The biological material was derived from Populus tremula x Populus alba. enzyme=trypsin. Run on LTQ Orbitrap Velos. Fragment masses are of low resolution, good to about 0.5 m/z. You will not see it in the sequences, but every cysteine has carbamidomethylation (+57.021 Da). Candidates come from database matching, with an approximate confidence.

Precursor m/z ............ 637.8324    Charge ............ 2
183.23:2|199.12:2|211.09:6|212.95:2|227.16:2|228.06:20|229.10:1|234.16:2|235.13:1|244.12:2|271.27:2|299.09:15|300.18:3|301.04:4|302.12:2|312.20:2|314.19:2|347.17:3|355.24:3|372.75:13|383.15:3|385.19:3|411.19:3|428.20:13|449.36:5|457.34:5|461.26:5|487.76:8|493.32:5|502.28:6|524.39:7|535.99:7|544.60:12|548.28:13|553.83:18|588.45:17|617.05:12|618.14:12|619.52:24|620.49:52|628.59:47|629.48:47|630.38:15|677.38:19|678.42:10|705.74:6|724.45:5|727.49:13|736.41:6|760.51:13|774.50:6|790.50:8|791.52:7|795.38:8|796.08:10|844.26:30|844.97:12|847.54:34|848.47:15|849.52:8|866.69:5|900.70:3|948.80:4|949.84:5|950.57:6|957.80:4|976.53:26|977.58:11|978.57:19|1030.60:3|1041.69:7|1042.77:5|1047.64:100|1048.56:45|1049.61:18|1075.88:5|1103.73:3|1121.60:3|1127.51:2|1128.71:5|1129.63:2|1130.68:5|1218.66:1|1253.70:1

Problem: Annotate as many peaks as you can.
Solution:
y2 234.16
y3 347.17
y4 461.26
y5 548.28
y6 677.38
y7 790.50
y8 847.54
y9 976.53
y10 1047.64
y10^2 524.39
y11^2 588.45
b2 228.06
b3 299.09
b4 428.20
b7 727.49
b10 1041.69
b11 1128.71
y10-17 1030.60
b2-17 211.09
b4-17 411.19
a3 271.27
a5 457.34
prec-18^2 628.59
y6 13C 678.42
y8 13C 848.47
y9 13C 977.58
b10 13C 1042.77
y10 13C 1048.56
b11 13C 1129.63

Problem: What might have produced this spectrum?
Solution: VQAEGLESNLSK
P(correct): 0.99

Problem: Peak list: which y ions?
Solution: y2, y3, y4, y5, y6, y7, y8, y9, y10 and y11.